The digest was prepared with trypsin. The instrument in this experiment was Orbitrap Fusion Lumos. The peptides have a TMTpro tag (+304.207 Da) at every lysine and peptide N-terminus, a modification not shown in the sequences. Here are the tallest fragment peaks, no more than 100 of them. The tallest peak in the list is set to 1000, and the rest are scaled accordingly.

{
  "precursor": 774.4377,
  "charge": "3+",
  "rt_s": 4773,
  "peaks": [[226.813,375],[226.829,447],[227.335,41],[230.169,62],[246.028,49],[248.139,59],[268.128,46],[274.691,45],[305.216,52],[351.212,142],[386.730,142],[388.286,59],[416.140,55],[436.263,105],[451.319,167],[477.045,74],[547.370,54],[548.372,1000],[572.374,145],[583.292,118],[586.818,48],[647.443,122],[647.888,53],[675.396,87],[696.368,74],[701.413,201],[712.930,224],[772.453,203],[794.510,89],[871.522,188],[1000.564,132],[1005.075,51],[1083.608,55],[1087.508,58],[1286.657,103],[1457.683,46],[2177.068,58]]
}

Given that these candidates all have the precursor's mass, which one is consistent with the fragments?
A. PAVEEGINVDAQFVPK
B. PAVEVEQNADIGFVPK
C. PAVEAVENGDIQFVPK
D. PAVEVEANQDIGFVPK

PAVEAVENGDIQFVPK, candidate C. Matching the b and y ions to the spectrum gives 8 for A, 7 for B, 11 for C and 8 for D.

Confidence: high
Peaks accounted for: y2^2 at 274.691 | tag ion at 305.216 | int. ENGD at 416.140 | y1 at 451.319 | y2 at 548.372 | b3 at 572.374 | y3 at 647.443 | b4 at 701.413 | b5 at 772.453 | y4 at 794.510 | b6 at 871.522 | b7 at 1000.564 | b10 at 1286.657